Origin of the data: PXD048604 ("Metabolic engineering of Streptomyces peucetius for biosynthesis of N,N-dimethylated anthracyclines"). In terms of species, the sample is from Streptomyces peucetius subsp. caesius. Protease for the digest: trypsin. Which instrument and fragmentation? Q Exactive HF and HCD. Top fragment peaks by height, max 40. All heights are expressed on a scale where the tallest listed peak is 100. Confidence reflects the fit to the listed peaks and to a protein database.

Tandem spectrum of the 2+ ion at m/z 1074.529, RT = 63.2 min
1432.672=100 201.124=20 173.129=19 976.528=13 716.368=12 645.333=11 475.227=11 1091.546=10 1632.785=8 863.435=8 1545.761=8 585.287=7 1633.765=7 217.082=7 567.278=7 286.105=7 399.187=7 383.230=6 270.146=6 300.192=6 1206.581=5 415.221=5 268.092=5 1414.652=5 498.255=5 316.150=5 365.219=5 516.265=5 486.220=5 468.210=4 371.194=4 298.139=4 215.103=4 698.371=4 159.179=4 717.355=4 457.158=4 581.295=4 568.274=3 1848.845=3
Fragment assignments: 475.227 = y_4; 645.333 = y_6; 716.368 = y_7; 863.435 = y_8; 976.528 = y_9; 1091.546 = y_10; 1206.581 = y_11; 1545.761 = y_14; 1632.785 = y_15; 1848.845 = y_17; 201.124 = b_2; 300.192 = b_3; 415.221 = b_4; 516.265 = b_5; 1432.672 = b_13; 498.255 = b_5-H2O; 585.287 = b_6-H2O; 698.371 = b_7-H2O; 173.129 = a_2; 215.103 = int. VD; 217.082 = int. DT; 298.139 = int. VDT-H2O; 316.150 = int. VDT; 457.158 = int. PEDD
Rank 1: SLVDTSLPEDDLFAGIRDNA
Certainty: 0.99
Molecular formula: C92H146N24O35 | Calculated mass: 2147.0382 Da | Matched intensity: 77% | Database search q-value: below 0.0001 | Protein: Mycothiol S-conjugate amidase (mca, A0ABY6IAR1) | Position in protein: 274-293 | Protein's organism: Streptomyces peucetius | Residues whose order the peaks leave open: S1-L2, L7-E9, G15-I16, R17-A20